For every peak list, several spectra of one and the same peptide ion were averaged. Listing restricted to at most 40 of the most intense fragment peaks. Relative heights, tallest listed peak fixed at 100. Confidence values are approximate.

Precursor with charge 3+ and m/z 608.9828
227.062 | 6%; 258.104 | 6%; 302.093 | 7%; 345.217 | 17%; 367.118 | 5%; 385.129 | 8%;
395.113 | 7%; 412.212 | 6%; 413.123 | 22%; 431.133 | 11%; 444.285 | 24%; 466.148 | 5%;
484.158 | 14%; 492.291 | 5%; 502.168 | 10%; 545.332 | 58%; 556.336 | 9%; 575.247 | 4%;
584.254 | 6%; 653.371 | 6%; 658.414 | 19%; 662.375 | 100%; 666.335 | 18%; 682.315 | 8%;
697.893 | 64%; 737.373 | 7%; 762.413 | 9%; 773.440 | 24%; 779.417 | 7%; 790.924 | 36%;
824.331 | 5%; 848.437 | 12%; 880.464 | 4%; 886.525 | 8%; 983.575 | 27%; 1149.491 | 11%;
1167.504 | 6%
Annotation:
y3 +IGR	345.217
y4 +V	444.285
y5 +T	545.332
y6 +I	658.414
y7 +D	773.440
y8 +L	886.525
y9 +P	983.575
y9^2	492.291
y10^2 +K	556.336
y12^2 +PD	662.375
y13^2 +A	697.893
y14^2 +E	762.413
y15^2 +G	790.924
y16^2 +D	848.437
b3 +EDG	302.093
b4 +E	431.133
b5 +A	502.168
b11	1167.504
b11^2	584.254
y12-18^2	653.371
b2-18	227.062
b4-18	413.123
b5-18	484.158
b8-18	824.331
b11-18	1149.491
b11-18^2	575.247
b13-18^2	682.315
internal-GEA	258.104
internal-APDK	412.212
internal-PDKPLD	666.335
Best match: EDGEAPDKPLDITVIGR
Confidence: secure, 99%
Intensity explained: 93%
Cleavages seen: 13 of 16
Stretches of unproven order: P6-D7, I15-R17

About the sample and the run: This sample is of Zea mays origin. Peptides were fragmented with CID.